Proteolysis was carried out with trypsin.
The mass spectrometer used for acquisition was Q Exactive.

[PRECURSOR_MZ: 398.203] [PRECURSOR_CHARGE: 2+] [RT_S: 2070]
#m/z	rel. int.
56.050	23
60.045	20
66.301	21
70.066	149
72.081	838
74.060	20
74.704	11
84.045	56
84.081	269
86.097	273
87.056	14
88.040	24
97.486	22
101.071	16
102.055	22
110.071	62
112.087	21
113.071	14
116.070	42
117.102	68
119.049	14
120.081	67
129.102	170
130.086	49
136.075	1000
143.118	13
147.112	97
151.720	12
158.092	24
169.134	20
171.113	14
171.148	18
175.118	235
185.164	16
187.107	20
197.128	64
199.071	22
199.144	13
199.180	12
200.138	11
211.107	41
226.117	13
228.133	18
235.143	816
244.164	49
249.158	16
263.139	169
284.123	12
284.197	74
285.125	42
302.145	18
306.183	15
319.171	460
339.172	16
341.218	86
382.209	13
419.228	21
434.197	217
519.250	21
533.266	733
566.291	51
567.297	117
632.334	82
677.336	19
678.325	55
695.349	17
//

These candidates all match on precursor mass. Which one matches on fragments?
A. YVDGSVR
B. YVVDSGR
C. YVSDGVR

It is B, YVVDSGR. b and y ions matched to peaks: 4 for A, 6 for B and 4 for C.

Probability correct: 99%
Matched peaks: 175.118 = y1, 319.171 = y3, 434.197 = y4, 533.266 = y5, 632.334 = y6, 263.139 = b2, 158.092 = y1-NH3, 302.145 = y3-NH3, 235.143 = a2, 171.148 = internal VV-CO, 199.144 = internal VV, 60.045 = imm. S, 72.081 = imm. V, 88.040 = imm. D, 112.087 = imm. R-NH3, 136.075 = imm. Y